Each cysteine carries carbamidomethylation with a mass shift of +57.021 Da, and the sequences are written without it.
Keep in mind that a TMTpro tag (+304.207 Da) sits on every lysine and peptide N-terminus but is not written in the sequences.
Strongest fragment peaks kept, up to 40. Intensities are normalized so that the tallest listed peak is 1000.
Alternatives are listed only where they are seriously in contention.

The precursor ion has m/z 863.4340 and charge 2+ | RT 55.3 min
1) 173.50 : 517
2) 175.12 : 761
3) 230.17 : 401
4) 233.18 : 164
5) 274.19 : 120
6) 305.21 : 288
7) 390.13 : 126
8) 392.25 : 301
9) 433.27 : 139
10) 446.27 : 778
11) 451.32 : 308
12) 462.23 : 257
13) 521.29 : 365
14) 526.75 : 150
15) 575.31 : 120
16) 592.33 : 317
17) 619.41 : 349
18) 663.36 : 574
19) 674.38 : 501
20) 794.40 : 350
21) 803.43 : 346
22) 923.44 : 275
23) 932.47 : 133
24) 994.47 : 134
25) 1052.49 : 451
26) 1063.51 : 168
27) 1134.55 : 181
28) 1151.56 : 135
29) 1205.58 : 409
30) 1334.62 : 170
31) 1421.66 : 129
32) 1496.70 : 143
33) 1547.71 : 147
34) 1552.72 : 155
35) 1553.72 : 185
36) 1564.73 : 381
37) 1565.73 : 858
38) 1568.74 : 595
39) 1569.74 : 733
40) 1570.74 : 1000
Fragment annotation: 175.12 -> y1+, 274.19 -> y2+, 446.27 -> y4+, 575.31 -> y5+, 674.38 -> y6+, 803.43 -> y7+, 932.47 -> y8+, 1063.51 -> y9+, 1134.55 -> y10+, 1205.58 -> y11+, 1334.62 -> y12+, 392.25 -> b1+, 521.29 -> b2+, 592.33 -> b3+, 663.36 -> b4+, 794.40 -> b5+, 923.44 -> b6+, 1052.49 -> b7+, 1151.56 -> b8+, 390.13 -> int(MEE), 305.21 -> cleaved tag
Proposed sequence: SEAAMEEVEATVR
Chance of being right: 0.99
Also possible: none
Formula: C65[13C]7H121N17[15N]2O27S; Explained intensity: 50%; Bond coverage: 11 of 12; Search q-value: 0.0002; Neutral mass: 1724.853 Da; Order taken from the database: A10-T11

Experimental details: The sample was sourced from Rattus norvegicus. Sample conditions: material: whole brain. Digestion: trypsin. Note that the data were acquired on Orbitrap Fusion with HCD fragmentation.